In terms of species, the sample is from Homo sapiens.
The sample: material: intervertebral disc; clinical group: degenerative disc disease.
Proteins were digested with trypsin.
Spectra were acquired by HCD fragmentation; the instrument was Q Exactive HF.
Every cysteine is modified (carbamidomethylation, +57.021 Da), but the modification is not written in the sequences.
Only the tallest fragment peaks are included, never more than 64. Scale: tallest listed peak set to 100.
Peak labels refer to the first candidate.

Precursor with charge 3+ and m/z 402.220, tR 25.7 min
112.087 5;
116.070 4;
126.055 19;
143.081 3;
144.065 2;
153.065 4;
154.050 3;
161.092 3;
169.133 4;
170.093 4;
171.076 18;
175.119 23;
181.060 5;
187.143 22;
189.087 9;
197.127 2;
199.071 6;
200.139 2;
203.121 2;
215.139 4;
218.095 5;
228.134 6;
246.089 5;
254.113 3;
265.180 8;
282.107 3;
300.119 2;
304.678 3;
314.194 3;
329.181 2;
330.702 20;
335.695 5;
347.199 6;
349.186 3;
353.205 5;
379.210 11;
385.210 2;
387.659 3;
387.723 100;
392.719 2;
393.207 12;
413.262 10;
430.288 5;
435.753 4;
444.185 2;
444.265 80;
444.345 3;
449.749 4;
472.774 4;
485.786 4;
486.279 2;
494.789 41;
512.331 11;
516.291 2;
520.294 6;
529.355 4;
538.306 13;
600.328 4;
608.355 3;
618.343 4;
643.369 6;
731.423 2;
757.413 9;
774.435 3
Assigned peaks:
- 175.12: y1+ +R
- 430.29: y3+ +VR
- 529.36: y4+ +V
- 265.18: y4++
- 330.70: y5++ +M
- 774.44: y6+ +N
- 387.72: y6++
- 444.27: y7++ +L
- 494.79: y8++ +T
- 538.31: y9++ +S
- 314.19: y2-NH3+
- 413.26: y3-NH3+
- 512.33: y4-NH3+
- 643.37: y5-NH3+
- 757.41: y6-NH3+
- 379.21: y6-NH3++
- 435.75: y7-NH3++
- 485.79: y8-H2O++
- 486.28: y8-NH3++
- 199.07: b2-H2O+
- 300.12: b3-H2O+
- 189.09: a2+
- 187.14: internal TL-CO
- 197.13: internal TL-H2O
- 200.14: internal LN-CO
- 215.14: internal TL
- 218.10: internal NM-CO
- 228.13: internal LN
- 246.09: internal NM
- 329.18: internal TLN
- 112.09: Imm-R-NH3
ID: ESTLNMVVRR
Probability correct: 0.99
Chemical formula: C49H89N17O16S | Theoretical neutral mass: 1203.6394 Da | Share of listed intensity explained: 74% | Protein: Serine protease HTRA1 (HTRA1, Q92743) | Position in protein: 455-464 | Order not shown by the fragments: V8-R9